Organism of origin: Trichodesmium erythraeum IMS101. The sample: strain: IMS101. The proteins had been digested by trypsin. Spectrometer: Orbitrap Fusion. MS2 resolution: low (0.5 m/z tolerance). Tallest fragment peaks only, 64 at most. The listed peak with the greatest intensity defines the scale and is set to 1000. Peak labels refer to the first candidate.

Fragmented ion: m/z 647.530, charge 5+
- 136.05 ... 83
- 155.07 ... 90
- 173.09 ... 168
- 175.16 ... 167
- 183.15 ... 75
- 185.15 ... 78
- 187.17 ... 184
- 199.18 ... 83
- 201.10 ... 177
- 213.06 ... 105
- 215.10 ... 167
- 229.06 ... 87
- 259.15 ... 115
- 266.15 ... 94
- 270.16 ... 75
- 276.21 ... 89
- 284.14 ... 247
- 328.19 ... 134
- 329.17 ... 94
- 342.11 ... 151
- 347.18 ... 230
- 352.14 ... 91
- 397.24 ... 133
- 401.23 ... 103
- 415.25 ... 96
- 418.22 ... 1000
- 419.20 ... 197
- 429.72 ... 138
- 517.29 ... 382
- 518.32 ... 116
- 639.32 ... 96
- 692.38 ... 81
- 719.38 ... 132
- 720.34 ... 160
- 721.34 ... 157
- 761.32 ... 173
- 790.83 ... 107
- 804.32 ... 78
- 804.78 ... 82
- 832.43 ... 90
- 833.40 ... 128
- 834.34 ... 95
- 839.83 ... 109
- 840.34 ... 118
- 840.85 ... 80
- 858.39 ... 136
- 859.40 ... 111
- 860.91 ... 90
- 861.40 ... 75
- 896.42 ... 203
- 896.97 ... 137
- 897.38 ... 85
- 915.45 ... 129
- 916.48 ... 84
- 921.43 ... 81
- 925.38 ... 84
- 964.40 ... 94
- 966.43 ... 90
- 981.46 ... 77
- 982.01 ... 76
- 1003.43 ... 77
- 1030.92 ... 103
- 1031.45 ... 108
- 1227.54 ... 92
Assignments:
- imm Y, 136.05
- a2, 173.09
- y1, 175.16
- b2-H2O, 183.15
- b2, 201.10
- y2-NH3 or y5++, 259.15
- y2, 276.21
- b3-H2O, 284.14
- y3, 347.18
- b4-H2O, 397.24
- y4-NH3, 401.23
- b4, 415.25
- y4, 418.22
- y4 isotope, 419.20
- y8++, 429.72
- y5, 517.29
- y5 isotope, 518.32
- y7, 761.32
- y8, 858.39
- y9, 915.45
- y9 isotope, 916.48
- y19++, 966.43
- y13, 1227.54
Putative peptide: VTTIIGYGSPNKADTHDVHGAALGPDEVAATR
Match confidence: strong, 90%
Mods: none; Formula: C139H221N41O48; Bond coverage: 12 of 31; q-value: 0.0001; Observed mass: 3232.614 Da